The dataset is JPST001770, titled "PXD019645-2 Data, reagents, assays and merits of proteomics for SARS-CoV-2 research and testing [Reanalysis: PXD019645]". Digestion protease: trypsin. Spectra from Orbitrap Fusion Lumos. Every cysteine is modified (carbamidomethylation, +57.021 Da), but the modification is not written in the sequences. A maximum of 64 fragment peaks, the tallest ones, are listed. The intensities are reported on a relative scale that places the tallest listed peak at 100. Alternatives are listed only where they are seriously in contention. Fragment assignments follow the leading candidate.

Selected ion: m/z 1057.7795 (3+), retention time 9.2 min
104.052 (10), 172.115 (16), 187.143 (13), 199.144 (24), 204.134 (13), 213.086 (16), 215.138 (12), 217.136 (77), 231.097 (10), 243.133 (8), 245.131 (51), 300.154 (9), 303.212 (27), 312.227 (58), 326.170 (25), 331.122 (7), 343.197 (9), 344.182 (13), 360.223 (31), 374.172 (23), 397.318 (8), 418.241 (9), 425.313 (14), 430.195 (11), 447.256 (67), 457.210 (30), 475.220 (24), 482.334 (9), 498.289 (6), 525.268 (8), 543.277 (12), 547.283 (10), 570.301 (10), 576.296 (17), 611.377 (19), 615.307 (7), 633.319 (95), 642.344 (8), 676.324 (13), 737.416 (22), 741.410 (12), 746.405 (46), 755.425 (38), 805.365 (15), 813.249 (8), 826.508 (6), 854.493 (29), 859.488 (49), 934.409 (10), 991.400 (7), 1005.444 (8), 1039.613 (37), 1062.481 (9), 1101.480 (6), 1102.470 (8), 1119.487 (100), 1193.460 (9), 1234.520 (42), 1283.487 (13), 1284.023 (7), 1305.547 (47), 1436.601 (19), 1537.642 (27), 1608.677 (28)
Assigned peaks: 303.212 = y2 +RK, 418.241 = y3 +D, 547.283 = y4 +E, 676.324 = y5 +E, 805.365 = y6 +E, 934.409 = y7 +E, 1005.444 = y8 +A, 1119.487 = y10 +GG, 1234.520 = y11 +D, 1305.547 = y12 +A, 1436.601 = y13 +M, 1537.642 = y14 +T, 1608.677 = y15 +A, 245.131 = b2 +ML, 374.172 = b3 +E, 475.220 = b4 +T, 1101.480 = y10-H2O, 1102.470 = y10-NH3, 457.210 = b4-H2O, 570.301 = b5-H2O, 217.136 = a2, 187.143 = int. TI-CO, 213.086 = int. ET-H2O, 215.138 = int. TI, 231.097 = int. ET, 243.133 = int. LE, 326.170 = int. LET-H2O, 331.122 = int. NDT, 343.197 = int. TIQ, 344.182 = int. LET, 104.052 = imm(M)
Candidates, best first:
- MLETIQASDDNDTEATMADGGAEEEEDRK (prob. 0.99)
Modified residues: none; Elemental formula: C124H199N35O58S2; Precursor mass error: +0.9 ppm; Matched intensity: 49%; Cleavages seen: 16 of 28; Neutral mass: 3170.317 Da